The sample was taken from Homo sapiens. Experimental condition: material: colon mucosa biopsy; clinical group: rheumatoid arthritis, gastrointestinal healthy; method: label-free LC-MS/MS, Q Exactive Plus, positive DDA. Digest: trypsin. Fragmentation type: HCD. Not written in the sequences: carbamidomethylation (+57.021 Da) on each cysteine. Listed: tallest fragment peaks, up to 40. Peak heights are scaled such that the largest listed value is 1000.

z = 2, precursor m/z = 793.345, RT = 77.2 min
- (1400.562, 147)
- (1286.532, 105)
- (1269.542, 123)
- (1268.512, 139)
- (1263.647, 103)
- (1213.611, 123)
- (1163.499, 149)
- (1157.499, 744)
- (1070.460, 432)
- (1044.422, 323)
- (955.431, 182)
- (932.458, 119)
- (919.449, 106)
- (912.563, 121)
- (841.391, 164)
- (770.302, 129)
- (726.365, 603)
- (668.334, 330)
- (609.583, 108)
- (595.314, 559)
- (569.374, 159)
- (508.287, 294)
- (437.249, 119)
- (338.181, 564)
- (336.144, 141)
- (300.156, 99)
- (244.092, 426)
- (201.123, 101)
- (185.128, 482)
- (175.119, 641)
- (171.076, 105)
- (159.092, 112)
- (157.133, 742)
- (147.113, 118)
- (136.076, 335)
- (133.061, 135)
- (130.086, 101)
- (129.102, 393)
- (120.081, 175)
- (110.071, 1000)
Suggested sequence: ALDQ[Deamidated]SDNDMSAVYR (strong); else ALDQSDNDMSAVYR at M+1 (very weak)
Modified residues: deamidation on Q4 | Chemical formula: C64H100N18O27S | Calculated mass: 1584.6726 Da | Protein match: Cytokine-like nuclear factor N-PAC (GLYR1, Q49A26) | Species: Homo sapiens | Stretches of unproven order: A1-L2
Peaks accounted for (top candidate): 1157.499 -> y10, 157.133 -> a2, 175.119 -> y1, 726.365 -> y6, 338.181 -> y2, 595.314 -> y5, 185.128 -> b2, 1070.460 -> y9, 136.076 -> immonium Y, 508.287 -> y4, 955.431 -> y8, 841.391 -> y7, 1268.512 -> y11-H2O, 437.249 -> y3, 1286.532 -> y11, 300.156 -> b3